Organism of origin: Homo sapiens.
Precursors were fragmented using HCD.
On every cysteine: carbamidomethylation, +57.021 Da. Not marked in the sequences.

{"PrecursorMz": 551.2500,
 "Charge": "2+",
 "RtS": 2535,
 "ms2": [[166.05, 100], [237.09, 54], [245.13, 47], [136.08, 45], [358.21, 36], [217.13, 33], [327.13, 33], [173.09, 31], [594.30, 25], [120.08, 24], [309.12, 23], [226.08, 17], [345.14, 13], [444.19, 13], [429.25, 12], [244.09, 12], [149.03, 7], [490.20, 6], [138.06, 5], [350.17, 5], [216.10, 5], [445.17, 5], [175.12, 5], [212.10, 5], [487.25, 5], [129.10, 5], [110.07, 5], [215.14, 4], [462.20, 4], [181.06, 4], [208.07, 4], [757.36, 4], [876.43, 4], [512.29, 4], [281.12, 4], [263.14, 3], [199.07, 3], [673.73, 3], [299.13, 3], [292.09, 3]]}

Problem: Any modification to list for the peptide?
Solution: Yes, namely oxidation on M9.

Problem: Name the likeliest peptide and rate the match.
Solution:
1. ENTYPFLAM[Oxidation] (confidence 99%)

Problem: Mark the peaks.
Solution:
| m/z | ion |
|---|---|
| 166.05 | y(1) +M[Oxidation] |
| 237.09 | y(2) +A |
| 350.17 | y(3) +L |
| 594.30 | y(5) +PF |
| 757.36 | y(6) +Y |
| 244.09 | b(2) +EN |
| 345.14 | b(3) +T |
| 173.09 | y(2)-64 |
| 226.08 | b(2)-18 |
| 327.13 | b(3)-18 |
| 490.20 | b(4)-18 |
| 216.10 | a(2) |
| 217.13 | PF-28 internal |
| 245.13 | PF internal |
| 358.21 | PFL internal |
| 429.25 | PFLA internal |
| 120.08 | F immonium |
| 136.08 | Y immonium |